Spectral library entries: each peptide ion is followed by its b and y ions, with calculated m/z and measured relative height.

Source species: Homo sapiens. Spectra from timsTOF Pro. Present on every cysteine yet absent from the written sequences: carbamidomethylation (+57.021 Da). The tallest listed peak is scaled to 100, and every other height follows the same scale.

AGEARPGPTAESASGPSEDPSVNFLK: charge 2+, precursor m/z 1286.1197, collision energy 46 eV
260.197 = 75.0 y2+
485.247 = 100.0 b5+
521.308 = 25.0 y4+
804.461 = 58.3 y7+
908.458 = 60.4 b10+
1282.602 = 52.1 b14+

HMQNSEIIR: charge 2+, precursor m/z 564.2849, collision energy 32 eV
269.107 = 25.0 b2+
397.165 = 34.7 b3+
401.287 = 22.6 y3+
511.208 = 40.3 b4+
530.330 = 52.4 y4+
617.362 = 32.3 y5+
727.283 = 35.5 b6+
731.405 = 38.7 y6+
840.367 = 21.0 b7+
859.463 = 100.0 y7+
953.451 = 27.4 b8+
990.504 = 47.6 y8+

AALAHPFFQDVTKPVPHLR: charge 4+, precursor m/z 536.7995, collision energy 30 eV
327.203 = 25.5 b4+
425.262 = 23.5 y3+
464.262 = 80.6 b5+
522.315 = 43.9 y4+
561.314 = 23.5 b6+
581.341 = 24.5 y10++
621.383 = 81.6 y5+
645.370 = 10.2 y11++
708.383 = 21.4 b7+
718.436 = 100.0 y6+
718.904 = 41.8 y12++
840.965 = 22.4 y14++
846.531 = 46.9 y7+
855.451 = 43.9 b8+
947.578 = 58.2 y8+
1046.647 = 33.7 y9+
1098.537 = 10.2 b10+
1161.674 = 78.6 y10+

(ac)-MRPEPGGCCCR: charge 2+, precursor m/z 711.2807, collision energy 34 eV
427.212 = 78.6 b3+
556.255 = 100.0 b4+
866.307 = 97.6 y7+
927.381 = 65.5 b8+
1087.412 = 15.5 b9+

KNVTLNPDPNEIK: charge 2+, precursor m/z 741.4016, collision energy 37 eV
243.145 = 40.9 b2+
260.197 = 50.4 y2+
342.214 = 71.3 b3+
389.239 = 47.8 y3+
443.261 = 44.3 b4+
503.282 = 29.6 y4+
556.345 = 47.8 b5+
600.335 = 72.2 y5+
670.388 = 51.3 b6+
715.362 = 64.4 y6+
812.415 = 100.0 y7+
882.468 = 33.0 b8+
926.458 = 21.7 y8+
979.521 = 9.6 b9+
1039.542 = 47.8 y9+
1093.564 = 46.1 b10+
1140.589 = 19.1 y10+
1222.606 = 33.0 b11+
1239.658 = 19.1 y11+
1335.690 = 21.7 b12+
1353.701 = 8.7 y12+

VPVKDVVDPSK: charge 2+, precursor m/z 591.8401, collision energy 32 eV
234.145 = 3.8 y2+
296.197 = 12.5 b3+
331.198 = 100.0 y3+
424.292 = 37.7 b4+
446.225 = 16.2 y4+
539.319 = 43.8 b5+
545.293 = 20.4 y5+
638.387 = 9.4 b6+
644.361 = 22.3 y6+
737.456 = 19.3 b7+
759.388 = 18.1 y7+
852.483 = 41.1 b8+
887.483 = 47.2 y8+
949.535 = 4.2 b9+
986.552 = 19.3 y9+
1036.567 = 4.2 b10+
1083.604 = 4.2 y10+

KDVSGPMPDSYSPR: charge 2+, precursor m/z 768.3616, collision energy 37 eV
244.129 = 18.5 b2+
343.198 = 57.1 b3+
359.204 = 23.3 y3+
430.230 = 23.3 b4+
487.251 = 22.2 b5+
609.299 = 18.5 y5+
715.344 = 37.0 b7+
821.379 = 100.0 y7+
927.424 = 14.3 b9+
952.419 = 18.5 y8+
1049.472 = 20.1 y9+
1106.494 = 14.8 y10+
1193.526 = 6.9 y11+
1292.594 = 31.7 y12+
1361.604 = 23.3 b13+
1407.621 = 23.8 y13+

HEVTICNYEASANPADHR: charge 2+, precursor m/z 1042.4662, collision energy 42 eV
312.178 = 82.2 y2+
366.177 = 100.0 b3+
580.309 = 88.9 b5+
595.295 = 24.4 y5+
867.407 = 53.3 y8+
1230.550 = 53.3 y11+

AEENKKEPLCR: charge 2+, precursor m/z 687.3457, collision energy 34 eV
201.087 = 26.2 b2+
330.130 = 20.1 b3+
335.150 = 71.5 y2+
444.173 = 29.6 b4+
545.286 = 88.8 y4+
572.267 = 17.3 b5+
674.329 = 100.0 y5+
700.362 = 19.0 b6+
802.424 = 46.9 y6+
829.405 = 17.3 b7+
930.519 = 29.6 y7+
1039.542 = 6.7 b9+
1044.562 = 17.9 y8+
1173.604 = 34.1 y9+
1302.647 = 6.7 y10+